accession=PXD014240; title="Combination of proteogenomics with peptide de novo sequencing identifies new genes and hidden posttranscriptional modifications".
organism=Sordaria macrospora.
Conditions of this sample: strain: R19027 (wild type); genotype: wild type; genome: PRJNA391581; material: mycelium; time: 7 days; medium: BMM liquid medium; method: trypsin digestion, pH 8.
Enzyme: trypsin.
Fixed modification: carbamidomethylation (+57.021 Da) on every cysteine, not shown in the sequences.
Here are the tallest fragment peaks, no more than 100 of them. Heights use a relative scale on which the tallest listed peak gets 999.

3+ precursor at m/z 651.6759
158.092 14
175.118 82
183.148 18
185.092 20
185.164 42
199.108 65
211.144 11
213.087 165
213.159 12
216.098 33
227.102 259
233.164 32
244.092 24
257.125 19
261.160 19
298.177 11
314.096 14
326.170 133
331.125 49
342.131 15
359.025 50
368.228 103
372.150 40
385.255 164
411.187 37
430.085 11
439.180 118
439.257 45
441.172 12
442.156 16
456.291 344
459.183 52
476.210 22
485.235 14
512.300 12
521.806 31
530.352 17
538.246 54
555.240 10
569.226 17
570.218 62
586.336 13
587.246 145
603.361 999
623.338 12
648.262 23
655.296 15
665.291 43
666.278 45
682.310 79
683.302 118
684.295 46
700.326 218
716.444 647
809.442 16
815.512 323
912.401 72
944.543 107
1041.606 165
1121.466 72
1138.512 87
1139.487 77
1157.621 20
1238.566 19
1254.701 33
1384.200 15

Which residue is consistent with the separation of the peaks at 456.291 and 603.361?
The gap equals 147.070 and corresponds to phenylalanine (F), which has a residue mass of 147.068.

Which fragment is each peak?
175.118 = y1, 385.255 = y3, 456.291 = y4, 603.361 = y5, 716.444 = y6, 815.512 = y7, 1041.606 = y9, 216.098 = b2, 331.125 = b3, 459.183 = b4, 587.246 = b5, 700.326 = b6, 912.401 = b8, 158.092 = y1-NH3, 368.228 = y3-NH3, 586.336 = y5-NH3, 512.300 = y9-H2O^2+, 314.096 = b3-NH3, 441.172 = b4-H2O, 442.156 = b4-NH3, 569.226 = b5-H2O, 570.218 = b5-NH3, 682.310 = b6-H2O, 683.302 = b6-NH3, 1121.466 = b10-NH3, 183.148 = LP-CO internal, 185.092 = PD-CO internal, 185.164 = VI-CO internal, 199.108 = PE-CO internal, 211.144 = LP internal, 213.087 = PD internal, 213.159 = VI internal, 227.102 = PE internal, 233.164 = IF-CO internal, 244.092 = DQ internal, 257.125 = QQ internal, 261.160 = IF internal, 326.170 = LPD internal, 342.131 = DPE internal, 372.150 = DQQ internal, 439.180 = PDPE internal, 439.257 = PEVI internal, 485.235 = DQQL internal, 538.246 = PDPEV internal

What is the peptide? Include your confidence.
TNDQQLPDPEVIFAPLR, firm, 99%